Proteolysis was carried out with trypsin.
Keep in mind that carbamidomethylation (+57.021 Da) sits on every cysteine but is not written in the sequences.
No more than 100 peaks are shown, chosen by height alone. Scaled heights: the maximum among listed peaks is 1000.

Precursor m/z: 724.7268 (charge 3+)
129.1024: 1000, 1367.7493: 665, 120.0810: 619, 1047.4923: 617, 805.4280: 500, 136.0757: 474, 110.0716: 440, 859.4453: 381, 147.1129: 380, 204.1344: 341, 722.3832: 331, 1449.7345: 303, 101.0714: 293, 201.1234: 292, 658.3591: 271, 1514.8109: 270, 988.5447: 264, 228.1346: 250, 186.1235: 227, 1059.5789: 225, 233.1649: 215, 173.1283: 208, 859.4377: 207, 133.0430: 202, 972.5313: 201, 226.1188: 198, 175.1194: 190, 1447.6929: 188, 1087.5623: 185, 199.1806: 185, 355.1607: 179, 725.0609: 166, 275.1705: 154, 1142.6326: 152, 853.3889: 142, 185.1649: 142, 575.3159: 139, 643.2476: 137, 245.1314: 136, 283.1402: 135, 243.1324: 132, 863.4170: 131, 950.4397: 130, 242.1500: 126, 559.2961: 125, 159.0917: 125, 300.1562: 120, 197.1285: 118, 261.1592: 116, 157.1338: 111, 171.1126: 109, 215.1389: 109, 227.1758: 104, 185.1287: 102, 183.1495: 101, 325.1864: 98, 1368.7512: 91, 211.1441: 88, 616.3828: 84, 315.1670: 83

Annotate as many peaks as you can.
[(101.0714, "immonium Q"), (110.0716, "immonium H"), (120.0810, "immonium F"), (129.1024, "y(1)-H2O"), (147.1129, "y(1)"), (171.1126, "internal GL"), (186.1235, "b(2)"), (199.1806, "internal LL-CO"), (204.1344, "y(2)"), (215.1389, "internal EL-CO"), (226.1188, "internal PQ"), (227.1758, "internal LL"), (243.1324, "internal EL"), (245.1314, "internal LM"), (275.1705, "y(3)"), (283.1402, "internal PQG"), (300.1562, "internal GEL"), (315.1670, "b(3)"), (559.2961, "b(5)"), (575.3159, "y(6)"), (658.3591, "b(6)"), (722.3832, "y(7)"), (805.4280, "b(7)"), (859.4453, "y(8)"), (972.5313, "y(9)"), (1087.5623, "b(10)"), (1142.6326, "y(11)"), (1367.7493, "y(13)"), (1368.7512, "y(13) iso1"), (1514.8109, "y(14)")]

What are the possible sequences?
KGELMVFPQGLLHFQATAGK, probability 0.99

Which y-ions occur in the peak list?
y1, y2, y3, y6, y7, y8, y9, y11, y13 and y14.

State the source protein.
Germin-like protein (11429465, G7L6U5, Medicago truncatula), residues 134 to 153.